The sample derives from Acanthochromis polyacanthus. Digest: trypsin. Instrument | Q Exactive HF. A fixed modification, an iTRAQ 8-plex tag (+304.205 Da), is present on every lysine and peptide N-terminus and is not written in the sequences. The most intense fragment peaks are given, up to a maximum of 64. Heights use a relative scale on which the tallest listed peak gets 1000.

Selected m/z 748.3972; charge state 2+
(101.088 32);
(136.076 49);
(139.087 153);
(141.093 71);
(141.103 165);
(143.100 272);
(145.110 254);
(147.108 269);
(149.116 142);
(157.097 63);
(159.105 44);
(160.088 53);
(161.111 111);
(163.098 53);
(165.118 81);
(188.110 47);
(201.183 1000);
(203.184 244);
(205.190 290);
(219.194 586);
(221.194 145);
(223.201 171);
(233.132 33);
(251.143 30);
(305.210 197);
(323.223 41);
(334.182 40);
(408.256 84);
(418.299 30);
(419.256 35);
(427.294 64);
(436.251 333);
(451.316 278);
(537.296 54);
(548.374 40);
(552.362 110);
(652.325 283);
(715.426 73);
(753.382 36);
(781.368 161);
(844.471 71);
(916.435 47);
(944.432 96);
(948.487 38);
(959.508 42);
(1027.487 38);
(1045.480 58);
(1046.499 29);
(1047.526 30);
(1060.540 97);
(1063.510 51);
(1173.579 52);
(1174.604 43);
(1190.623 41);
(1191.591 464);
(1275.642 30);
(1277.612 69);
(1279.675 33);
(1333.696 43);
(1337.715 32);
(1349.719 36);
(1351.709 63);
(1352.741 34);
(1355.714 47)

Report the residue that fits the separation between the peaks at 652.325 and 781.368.
gap=129.043; residue=glutamate (E); residue mass=129.043

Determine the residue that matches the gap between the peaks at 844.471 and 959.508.
Difference 115.037, in line with aspartate (D) (residue mass 115.027).

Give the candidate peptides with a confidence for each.
MTDEYTK
Confidence in the match: 0.99

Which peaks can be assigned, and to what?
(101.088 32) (?);
(136.076 49) (imm(Y));
(139.087 153) (?);
(141.093 71) (?);
(141.103 165) (?);
(143.100 272) (?);
(145.110 254) (?);
(147.108 269) (?);
(149.116 142) (?);
(157.097 63) (?);
(159.105 44) (?);
(160.088 53) (?);
(161.111 111) (?);
(163.098 53) (?);
(165.118 81) (?);
(188.110 47) (?);
(201.183 1000) (?);
(203.184 244) (?);
(205.190 290) (?);
(219.194 586) (?);
(221.194 145) (?);
(223.201 171) (?);
(233.132 33) (?);
(251.143 30) (?);
(305.210 197) (tag ion);
(323.223 41) (?);
(334.182 40) (?);
(408.256 84) (a1);
(418.299 30) (?);
(419.256 35) (?);
(427.294 64) (?);
(436.251 333) (b1);
(451.316 278) (y1);
(537.296 54) (b2);
(548.374 40) (?);
(552.362 110) (y2);
(652.325 283) (b3);
(715.426 73) (y3);
(753.382 36) (?);
(781.368 161) (b4);
(844.471 71) (y4);
(916.435 47) (a5);
(944.432 96) (b5);
(948.487 38) (?);
(959.508 42) (y5);
(1027.487 38) (?);
(1045.480 58) (b6);
(1046.499 29) (?);
(1047.526 30) (?);
(1060.540 97) (y6);
(1063.510 51) (?);
(1173.579 52) (?);
(1174.604 43) (?);
(1190.623 41) (?);
(1191.591 464) (?);
(1275.642 30) (?);
(1277.612 69) (?);
(1279.675 33) (?);
(1333.696 43) (?);
(1337.715 32) (?);
(1349.719 36) (?);
(1351.709 63) (?);
(1352.741 34) (?);
(1355.714 47) (?)

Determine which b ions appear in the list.
b1, b2, b3, b4, b5 and b6.

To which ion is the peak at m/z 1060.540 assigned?
The signal at m/z 1060.540 corresponds to y6, namely the last 6 residues (TDEYTK), charge 1+.

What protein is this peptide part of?
Synaptic vesicle glycoprotein 2A (A0A3Q1ETM2), residues 40 to 46.

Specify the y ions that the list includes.
y1, y2, y3, y4, y5 and y6.